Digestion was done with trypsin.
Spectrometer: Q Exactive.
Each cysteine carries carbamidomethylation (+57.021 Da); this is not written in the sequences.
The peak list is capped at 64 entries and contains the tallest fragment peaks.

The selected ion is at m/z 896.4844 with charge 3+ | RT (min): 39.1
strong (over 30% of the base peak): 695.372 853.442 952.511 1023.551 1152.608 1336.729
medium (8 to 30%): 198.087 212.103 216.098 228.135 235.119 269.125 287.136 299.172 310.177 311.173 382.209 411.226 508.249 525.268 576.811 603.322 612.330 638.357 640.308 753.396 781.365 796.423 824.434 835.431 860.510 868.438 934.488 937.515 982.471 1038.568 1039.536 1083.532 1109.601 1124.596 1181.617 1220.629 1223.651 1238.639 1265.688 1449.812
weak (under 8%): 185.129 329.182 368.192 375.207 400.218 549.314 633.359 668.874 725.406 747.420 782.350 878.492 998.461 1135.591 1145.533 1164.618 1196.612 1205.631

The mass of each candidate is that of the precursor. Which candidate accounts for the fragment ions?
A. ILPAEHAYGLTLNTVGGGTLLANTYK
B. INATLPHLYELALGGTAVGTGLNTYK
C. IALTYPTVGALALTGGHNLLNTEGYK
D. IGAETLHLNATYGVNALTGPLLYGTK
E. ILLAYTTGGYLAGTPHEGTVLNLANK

Which one? B, INATLPHLYELALGGTAVGTGLNTYK.

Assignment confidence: very high
Ion assignments: 853.442 [y8], 952.511 [y9], 1336.729 [b12], 1023.551 [b9], 695.372 [y6], 1152.608 [b10], 1238.639 [y13], 228.135 [b2], 796.423 [y7], 525.268 [y4], 824.434 [b16-17^2], 753.396 [internal PHLYEL], 1265.688 [b11], 382.209 [b4-18], 1220.629 [y13-18], 640.308 [internal PHLYE], 937.515 [b19-18^2], 235.119 [internal PH], 269.125 [internal NAT-18], 1181.617 [y12], 835.431 [y8-18], 411.226 [y3], 1124.596 [y11], 311.173 [internal LNT-18], 934.488 [y9-18], 310.177 [y2], 198.087 [internal NT-18], 860.510 [b8], 216.098 [internal NT], 287.136 [internal NAT], 299.172 [b3], 1449.812 [b13], 638.357 [y5], 576.811 [b10^2], 747.420 [b7], 1135.591 [b10-17], 400.218 [b4], 725.406 [b13^2], 185.129 [internal LA], 668.874 [b12^2], 329.182 [internal LNT]